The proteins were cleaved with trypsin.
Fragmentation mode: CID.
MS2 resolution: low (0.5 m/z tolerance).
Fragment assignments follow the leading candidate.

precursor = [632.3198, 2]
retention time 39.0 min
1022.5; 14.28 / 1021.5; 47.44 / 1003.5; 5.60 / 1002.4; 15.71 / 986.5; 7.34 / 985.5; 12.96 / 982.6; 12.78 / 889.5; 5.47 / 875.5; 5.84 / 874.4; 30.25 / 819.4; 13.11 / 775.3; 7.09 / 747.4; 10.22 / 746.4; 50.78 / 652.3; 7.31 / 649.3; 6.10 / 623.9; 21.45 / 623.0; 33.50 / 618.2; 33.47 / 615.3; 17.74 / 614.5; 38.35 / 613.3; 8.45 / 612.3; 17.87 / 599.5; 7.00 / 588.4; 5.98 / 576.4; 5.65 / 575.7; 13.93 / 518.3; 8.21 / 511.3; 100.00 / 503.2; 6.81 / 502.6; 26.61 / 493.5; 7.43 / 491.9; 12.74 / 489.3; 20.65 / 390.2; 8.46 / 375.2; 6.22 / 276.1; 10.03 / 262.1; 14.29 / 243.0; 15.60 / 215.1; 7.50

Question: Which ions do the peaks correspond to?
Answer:
262.1  y2+ +SR
375.2  y3+ +L
489.3  y4+ +N
618.2  y5+ +E
746.4  y6+ +Q
874.4  y7+ +Q
1021.5  y8+ +F
511.3  y8++
575.7  y9++ +E
243.0  b2+ +LE
390.2  b3+ +F
518.3  b4+ +Q
775.3  b6+ +QE
889.5  b7+ +N
1002.4  b8+ +L
215.1  a2+
623.0  p-H2O++
747.4  y6+ iso1
875.5  y7+ iso1
1022.5  y8+ iso1

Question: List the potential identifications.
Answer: LEFQQENLSR - 99%

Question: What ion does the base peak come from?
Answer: Ion y8++ is the peak at m/z 511.3: the last 8 residues (FQQENLSR), charge 2+.

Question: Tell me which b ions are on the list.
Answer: b2, b3, b4, b6, b7 and b8.

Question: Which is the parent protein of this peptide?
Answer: Chromosome partition protein Smc (smc, A0A1M5TAB2, Butyrivibrio fibrisolvens), residues 826 to 835.